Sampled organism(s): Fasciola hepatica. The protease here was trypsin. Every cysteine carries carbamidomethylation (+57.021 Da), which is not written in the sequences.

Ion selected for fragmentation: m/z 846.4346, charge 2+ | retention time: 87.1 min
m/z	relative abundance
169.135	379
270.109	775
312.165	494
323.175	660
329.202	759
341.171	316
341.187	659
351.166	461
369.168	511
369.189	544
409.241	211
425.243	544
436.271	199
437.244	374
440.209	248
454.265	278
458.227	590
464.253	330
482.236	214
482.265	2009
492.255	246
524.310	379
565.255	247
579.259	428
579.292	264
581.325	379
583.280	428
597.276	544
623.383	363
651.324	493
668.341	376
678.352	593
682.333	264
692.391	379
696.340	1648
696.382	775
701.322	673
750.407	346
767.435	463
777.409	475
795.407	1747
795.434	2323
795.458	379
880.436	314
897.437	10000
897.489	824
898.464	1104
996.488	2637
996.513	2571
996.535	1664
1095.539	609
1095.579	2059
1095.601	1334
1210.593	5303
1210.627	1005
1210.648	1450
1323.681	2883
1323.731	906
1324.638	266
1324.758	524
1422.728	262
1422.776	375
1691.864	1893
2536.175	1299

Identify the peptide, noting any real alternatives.
DGPVLDVVPVNEEPGR (0.99)

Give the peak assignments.
y4+ 458.227
y6+ 701.322
y8+ 897.437
y9+ 996.513
y10+ 1095.579
y11+ 1210.593
y12+ 1323.681
y13+ 1422.776
b3+ 270.109
b5+ 482.265
b6+ 597.276
b8+ 795.434
y3-NH3+ 312.165
b4-H2O+ 351.166
b5-H2O+ 464.253
b7-H2O+ 678.352
b8-H2O+ 777.409
a5+ 454.265
precursor+ 1691.864
int PVLDV 524.310

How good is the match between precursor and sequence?
m/z (calc) = 846.4336; error = +1.2 ppm.

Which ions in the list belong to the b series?
b3, b5, b6 and b8.

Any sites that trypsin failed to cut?
None were missed.

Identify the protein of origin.
Trematode PH-like domain-containing protein (D915_001584, A0A4E0RYY9), residues 161 to 176; the same sequence is also encoded elsewhere (other genes: 1).